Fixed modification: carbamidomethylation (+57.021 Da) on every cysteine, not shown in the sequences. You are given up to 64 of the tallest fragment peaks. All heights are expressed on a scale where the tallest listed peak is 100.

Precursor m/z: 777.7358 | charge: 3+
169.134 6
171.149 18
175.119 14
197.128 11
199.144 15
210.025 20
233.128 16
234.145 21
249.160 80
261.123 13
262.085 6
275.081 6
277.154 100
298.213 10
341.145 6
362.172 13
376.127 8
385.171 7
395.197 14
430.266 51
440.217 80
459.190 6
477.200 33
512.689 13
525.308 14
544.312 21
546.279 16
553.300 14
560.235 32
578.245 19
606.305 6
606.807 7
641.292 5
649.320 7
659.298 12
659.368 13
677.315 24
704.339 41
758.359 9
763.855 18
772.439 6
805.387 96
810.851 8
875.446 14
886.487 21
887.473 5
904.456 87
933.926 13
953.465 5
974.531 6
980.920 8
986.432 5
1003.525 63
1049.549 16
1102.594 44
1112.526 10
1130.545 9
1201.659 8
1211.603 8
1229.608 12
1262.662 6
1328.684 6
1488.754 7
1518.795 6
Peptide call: YLYIPYTDTVVVVTCNPVSK, near certain, 99%
Mods: only the fixed ones | Elemental formula: C108H167N23O32S | Theoretical neutral mass: 2330.1868 Da | Bond coverage: 13 of 19 | Precursor neutral mass: 2330.186 Da | Stretches of unproven order: Y1-L2, P5-Y6, T7-T9, P17-V18, S19-K20
Interpreted peaks:
  169.134 int PV-CO
  171.149 int VV-CO
  197.128 int PV
  199.144 int VV
  233.128 int PY-CO
  234.145 y2
  249.160 a2
  261.123 int PY
  262.085 int TC
  275.081 int CN
  277.154 b2
  298.213 int VVV
  362.172 int PYT
  376.127 int TCN
  430.266 y4
  440.217 b3
  477.200 int PYTD
  525.308 a4
  544.312 y5
  553.300 b4
  578.245 int PYTDT
  677.315 int PYTDTV
  704.339 y6
  805.387 y7
  904.456 y8
  1003.525 y9
  1102.594 y10
  1112.526 b9-H2O
  1130.545 b9
  1201.659 y11
  1211.603 b10-H2O
  1229.608 b10
  1328.684 b11
  1518.795 y14

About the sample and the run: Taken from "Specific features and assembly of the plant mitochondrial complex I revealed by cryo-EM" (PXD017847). The sample analysed here came from Brassica oleracea var. botrytis. Instrument: Q Exactive.